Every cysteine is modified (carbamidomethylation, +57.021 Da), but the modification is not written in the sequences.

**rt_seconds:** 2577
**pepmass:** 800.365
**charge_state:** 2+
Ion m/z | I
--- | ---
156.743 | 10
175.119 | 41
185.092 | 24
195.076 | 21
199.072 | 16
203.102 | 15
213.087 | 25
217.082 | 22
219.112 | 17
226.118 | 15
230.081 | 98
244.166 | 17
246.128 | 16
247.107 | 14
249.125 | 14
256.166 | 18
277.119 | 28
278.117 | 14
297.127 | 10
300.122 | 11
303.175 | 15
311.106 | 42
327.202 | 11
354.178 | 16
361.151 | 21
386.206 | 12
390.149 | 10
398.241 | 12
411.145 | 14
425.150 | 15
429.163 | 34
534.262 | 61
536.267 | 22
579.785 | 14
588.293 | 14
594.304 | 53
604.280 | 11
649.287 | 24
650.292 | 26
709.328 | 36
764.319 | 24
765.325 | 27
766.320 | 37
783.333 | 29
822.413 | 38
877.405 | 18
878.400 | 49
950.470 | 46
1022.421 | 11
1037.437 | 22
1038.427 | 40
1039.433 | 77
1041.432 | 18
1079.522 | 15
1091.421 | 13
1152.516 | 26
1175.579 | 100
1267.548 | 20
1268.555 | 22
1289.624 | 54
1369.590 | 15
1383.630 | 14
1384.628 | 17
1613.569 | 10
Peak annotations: y1 = 175.119 | y2 = 303.175 | y4 = 594.304 | y5 = 709.328 | y6 = 822.413 | y7 = 950.470 | y9 = 1175.579 | y9(2+) = 588.293 | y10 = 1289.624 | b2 = 311.106 | b3 = 425.150 | y9-NH3(2+) = 579.785 | b2-CH4SO = 247.107 | b3-CH4SO = 361.151 | internal PQQ = 354.178
Putative peptide: YM(+15.99)NPQQLDQYQR (secure)
Mods: oxidation on M2
Monoisotopic mass: 1598.7147 Da
Bonds covered: 8 of 11
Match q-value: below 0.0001
Taxon: Cupriavidus metallidurans
Measured neutral mass: 1598.715 Da
Order not shown by the fragments: Y1-M2, P4-Q5, Q9-Y10
Likely co-fragmented peptide: ETTDLCLDDGSTNR, charge 2, m/z 798.84; its peaks: y5 = 534.262 | y6 = 649.287 | y7 = 764.319 | y8 = 877.405 | y9 = 1037.437

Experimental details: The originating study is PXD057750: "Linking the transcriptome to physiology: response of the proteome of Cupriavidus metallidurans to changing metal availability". Sample: Cupriavidus metallidurans CH34. The sample: medium: Tris-buffered mineral salt medium with sodium gluconate. Protease for the digest: trypsin. Instrument: Orbitrap Exploris 480, HCD.